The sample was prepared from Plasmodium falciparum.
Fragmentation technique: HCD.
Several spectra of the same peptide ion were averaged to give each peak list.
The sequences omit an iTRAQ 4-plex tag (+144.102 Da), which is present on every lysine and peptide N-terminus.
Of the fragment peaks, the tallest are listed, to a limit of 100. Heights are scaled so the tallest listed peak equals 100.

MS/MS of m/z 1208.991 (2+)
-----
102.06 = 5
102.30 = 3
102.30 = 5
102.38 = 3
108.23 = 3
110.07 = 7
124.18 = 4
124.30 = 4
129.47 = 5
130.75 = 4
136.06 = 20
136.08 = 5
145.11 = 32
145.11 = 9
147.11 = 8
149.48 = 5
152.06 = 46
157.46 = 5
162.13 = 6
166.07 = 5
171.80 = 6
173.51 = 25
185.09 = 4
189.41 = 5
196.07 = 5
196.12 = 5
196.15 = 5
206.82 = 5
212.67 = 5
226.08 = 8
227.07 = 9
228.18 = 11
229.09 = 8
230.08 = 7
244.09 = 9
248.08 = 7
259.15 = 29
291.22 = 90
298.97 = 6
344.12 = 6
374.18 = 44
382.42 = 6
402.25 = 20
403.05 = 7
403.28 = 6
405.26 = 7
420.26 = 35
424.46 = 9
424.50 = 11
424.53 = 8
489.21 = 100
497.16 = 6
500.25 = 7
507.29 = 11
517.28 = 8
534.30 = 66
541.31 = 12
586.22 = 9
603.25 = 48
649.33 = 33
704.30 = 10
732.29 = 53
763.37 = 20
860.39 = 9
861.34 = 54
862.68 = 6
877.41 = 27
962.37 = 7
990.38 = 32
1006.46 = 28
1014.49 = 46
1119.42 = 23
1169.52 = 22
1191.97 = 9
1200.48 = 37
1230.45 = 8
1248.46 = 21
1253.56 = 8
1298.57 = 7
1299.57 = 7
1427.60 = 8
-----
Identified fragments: imm(E) 102.06; imm(Y) 136.08; cleaved tag 145.11; int. NE-H2O 226.08; int. NN 229.09; int. DN 230.08; int. NE 244.09; b1 259.15; y1 291.22; int. NND 344.12; b2 374.18; y2-H2O 402.25; y2 420.26; b3 489.21; y3-NH3 517.28; y3 534.30; b4-NH3 586.22; b4 603.25; y4 649.33; a5 704.30; b5 732.29; y5 763.37; y6-NH3 860.39; b6 861.34; y6 877.41; a7 962.37; b7 990.38; y7 1006.46; b8 1119.42; y8 1169.52; prec-NH3++ 1200.48; b9-H2O 1230.45; b9 1248.46; y9 1298.57; y9 M+1 1299.57; y10 1427.60
Plausible peptides:
* NDDNEEEEEYENNDNEK (prob. 0.99)
Modified residues: only the fixed ones | Calculated mass: 2415.9666 Da | Matched intensity: 70% | Bonds covered: 16 of 16